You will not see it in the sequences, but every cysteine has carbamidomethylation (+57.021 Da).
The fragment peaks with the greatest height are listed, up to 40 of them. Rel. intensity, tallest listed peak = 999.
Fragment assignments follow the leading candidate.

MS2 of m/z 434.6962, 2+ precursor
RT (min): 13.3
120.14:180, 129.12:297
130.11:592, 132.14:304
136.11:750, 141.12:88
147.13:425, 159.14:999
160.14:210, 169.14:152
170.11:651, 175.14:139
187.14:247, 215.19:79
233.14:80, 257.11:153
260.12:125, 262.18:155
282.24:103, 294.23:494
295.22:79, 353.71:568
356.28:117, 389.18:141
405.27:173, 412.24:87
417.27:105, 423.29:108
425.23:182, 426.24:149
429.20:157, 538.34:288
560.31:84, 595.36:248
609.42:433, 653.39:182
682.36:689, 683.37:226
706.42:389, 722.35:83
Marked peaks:
147.13	y1
294.23	y2
423.29	y3
538.34	y4
595.36	y5
682.36	y6
722.35	b6
129.12	y1-H2O
130.11	y1-NH3
405.27	y3-H2O
120.14	immonium F
683.37	y6 13C
Peptide: WSGDEFK
Conf.: confident
Formula: C40H53N9O13 | Share of listed intensity explained: 35% | Bonds covered: 6 of 6 | Source protein: Uncharacterized protein (Nmar_0302, A9A414) | Order not fixed by the main ion series: none

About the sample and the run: The sample derives from Nitrosopumilus maritimus SCM1. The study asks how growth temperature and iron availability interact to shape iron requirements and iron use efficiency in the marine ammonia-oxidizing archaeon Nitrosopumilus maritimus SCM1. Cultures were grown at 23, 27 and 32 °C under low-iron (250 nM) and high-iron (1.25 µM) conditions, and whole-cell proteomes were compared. The sample: strain: SCM1; material: whole cells; medium: trace metal clean medium with 1 mM ammonia. Protease for the digest: trypsin. Source instrument: Orbitrap Fusion. MS2 resolution: low (0.5 m/z tolerance).